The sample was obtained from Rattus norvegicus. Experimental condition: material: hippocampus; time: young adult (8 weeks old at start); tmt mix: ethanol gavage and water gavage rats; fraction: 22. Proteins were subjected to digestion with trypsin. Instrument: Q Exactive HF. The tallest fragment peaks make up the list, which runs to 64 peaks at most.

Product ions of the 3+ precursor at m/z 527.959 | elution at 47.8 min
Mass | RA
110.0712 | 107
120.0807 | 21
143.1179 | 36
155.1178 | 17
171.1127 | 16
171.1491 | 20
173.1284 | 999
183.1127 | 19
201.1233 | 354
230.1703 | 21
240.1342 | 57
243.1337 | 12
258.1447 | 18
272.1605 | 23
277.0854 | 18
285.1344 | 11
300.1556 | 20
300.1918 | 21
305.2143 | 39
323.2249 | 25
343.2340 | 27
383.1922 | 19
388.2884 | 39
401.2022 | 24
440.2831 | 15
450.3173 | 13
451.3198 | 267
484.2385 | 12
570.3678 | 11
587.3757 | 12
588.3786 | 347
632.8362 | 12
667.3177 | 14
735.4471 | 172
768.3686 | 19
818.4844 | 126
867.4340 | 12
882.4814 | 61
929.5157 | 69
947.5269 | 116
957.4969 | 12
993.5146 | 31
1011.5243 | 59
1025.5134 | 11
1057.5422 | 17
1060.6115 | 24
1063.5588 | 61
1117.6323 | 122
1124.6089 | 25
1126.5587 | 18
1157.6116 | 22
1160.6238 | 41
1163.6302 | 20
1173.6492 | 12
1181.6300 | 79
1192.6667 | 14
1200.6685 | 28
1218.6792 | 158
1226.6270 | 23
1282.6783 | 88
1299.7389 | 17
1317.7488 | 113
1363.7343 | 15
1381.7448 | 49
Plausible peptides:
1. TVVTGIEM(ox)FHK(tmtpro) - 99%
Modifications: oxidation on M8 and a TMTpro tag on K11; Elemental formula: C65[13C]7H117N15[15N]2O20S; Calculated monoisotopic mass: 1580.8557 Da; Bonds covered: 9 of 10; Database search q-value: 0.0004; Organism: Rattus norvegicus; Measured neutral mass: 1580.855 Da; Residues whose order the peaks leave open: T1-V2
Labelled peaks: 451.3198: y1 | 588.3786: y2 | 735.4471: y3 | 882.4814: y4 | 1011.5243: y5 | 1124.6089: y6 | 1181.6300: y7 | 1282.6783: y8 | 1381.7448: y9 | 201.1233: b2 | 300.1918: b3 | 570.3678: y2-H2O | 818.4844: y4-CH4SO | 947.5269: y5-CH4SO | 993.5146: y5-H2O | 1060.6115: y6-CH4SO | 1117.6323: y7-CH4SO | 1163.6302: y7-H2O | 1218.6792: y8-CH4SO | 632.8362: y8-H2O++ | 1317.7488: y9-CH4SO | 1363.7343: y9-H2O | 183.1127: b2-H2O | 173.1284: a2 | 143.1179: internal GI-CO | 171.1127: internal GI | 240.1342: internal VTG-H2O | 243.1337: internal IE | 258.1447: internal VTG | 272.1605: internal TGI | 277.0854: internal EM(ox) | 285.1344: internal FH | 300.1556: internal GIE | 401.2022: internal TGIE | 110.0712: immonium H | 120.0807: immonium F | 305.2143: intact tag